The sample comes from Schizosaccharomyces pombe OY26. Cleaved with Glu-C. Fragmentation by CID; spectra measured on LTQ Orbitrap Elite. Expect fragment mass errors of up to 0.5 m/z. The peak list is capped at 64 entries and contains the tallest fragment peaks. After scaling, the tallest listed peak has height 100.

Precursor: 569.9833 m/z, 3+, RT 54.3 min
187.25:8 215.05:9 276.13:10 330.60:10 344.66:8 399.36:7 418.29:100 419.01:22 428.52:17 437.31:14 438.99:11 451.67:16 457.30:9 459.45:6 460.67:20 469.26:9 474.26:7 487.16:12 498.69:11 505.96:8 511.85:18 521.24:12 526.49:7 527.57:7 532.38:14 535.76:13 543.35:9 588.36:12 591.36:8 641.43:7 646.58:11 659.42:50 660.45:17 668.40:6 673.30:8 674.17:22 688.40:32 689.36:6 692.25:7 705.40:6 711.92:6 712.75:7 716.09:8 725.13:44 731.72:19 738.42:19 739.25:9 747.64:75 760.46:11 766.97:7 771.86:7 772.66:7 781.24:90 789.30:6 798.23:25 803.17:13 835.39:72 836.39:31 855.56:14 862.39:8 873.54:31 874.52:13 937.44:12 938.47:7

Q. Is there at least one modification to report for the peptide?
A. No modifications to list.

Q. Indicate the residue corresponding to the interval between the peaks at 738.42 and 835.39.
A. The match is proline (P): gap 96.97, residue mass 97.05.

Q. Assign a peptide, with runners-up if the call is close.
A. LTAMKKTVPFKSEVE
ID confidence: 0.99
Close rivals: none found

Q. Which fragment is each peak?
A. 187.25 is a2+; 215.05 is b2+; 399.36 is b4-H2O+; 418.29 is y7++; 428.52 is b8-H2O++; 437.31 is b8++; 521.24 is b14+++; 591.36 is y5+; 646.58 is y11++; 673.30 is b6+; 711.92 is y12++; 731.72 is b13++; 738.42 is y6+; 739.25 is y6+ isotope; 747.64 is y13++; 781.24 is b14++; 798.23 is y14++; 835.39 is y7+; 836.39 is y7+ isotope; 855.56 is b8-H2O+; 873.54 is b8+; 874.52 is b8+ isotope

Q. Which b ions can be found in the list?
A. b2, b6, b8, b13 and b14.